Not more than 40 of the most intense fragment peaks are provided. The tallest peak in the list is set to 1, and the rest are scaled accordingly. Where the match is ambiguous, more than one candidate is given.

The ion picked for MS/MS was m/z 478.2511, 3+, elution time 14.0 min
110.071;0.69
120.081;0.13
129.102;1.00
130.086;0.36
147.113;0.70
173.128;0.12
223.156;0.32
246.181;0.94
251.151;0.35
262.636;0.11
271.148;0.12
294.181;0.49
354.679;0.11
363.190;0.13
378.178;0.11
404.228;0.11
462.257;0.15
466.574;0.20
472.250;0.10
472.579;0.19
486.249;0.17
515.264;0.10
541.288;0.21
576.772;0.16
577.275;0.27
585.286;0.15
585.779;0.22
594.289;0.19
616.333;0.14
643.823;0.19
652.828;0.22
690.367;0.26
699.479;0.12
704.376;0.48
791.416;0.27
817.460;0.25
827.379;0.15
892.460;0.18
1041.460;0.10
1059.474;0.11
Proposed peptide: KGFAHTTIDTDVK
Confidence: 90%
Modifications: none
Calculated mass: 1431.7358 Da
Precursor mass error: -3.0 ppm
Share of listed intensity explained: 66%
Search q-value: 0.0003
Species: Cellulophaga lytica
Observed mass: 1431.731 Da
Annotated peaks: 110.071 -> immonium H | 120.081 -> immonium F | 129.102 -> y1-H2O | 130.086 -> y1-NH3 | 147.113 -> y1 | 246.181 -> y2 | 262.636 -> b5-NH3++ | 271.148 -> b5++ | 363.190 -> b7-H2O++ | 404.228 -> b4 | 462.257 -> y4 | 472.250 -> prec-H2O+++ | 472.579 -> prec-NH3+++ | 486.249 -> b9++ | 515.264 -> y9++ | 541.288 -> b5 | 585.286 -> b11-H2O++ | 585.779 -> b11-NH3++ | 594.289 -> b11++ | 643.823 -> b12++ | 652.828 -> y12++ | 690.367 -> y6 | 791.416 -> y7 | 892.460 -> y8

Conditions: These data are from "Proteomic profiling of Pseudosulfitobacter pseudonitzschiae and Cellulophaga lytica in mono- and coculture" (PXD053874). Species listed for the study: Cellulophaga lytica and Pseudosulfitobacter pseudonitzschiae. Conditions of this sample: material: cells from agar colonies; medium: RMAR agar (1.2% agar). Peptides were generated by digestion with trypsin. Fragment spectra were generated by HCD and measured on Orbitrap Exploris 480.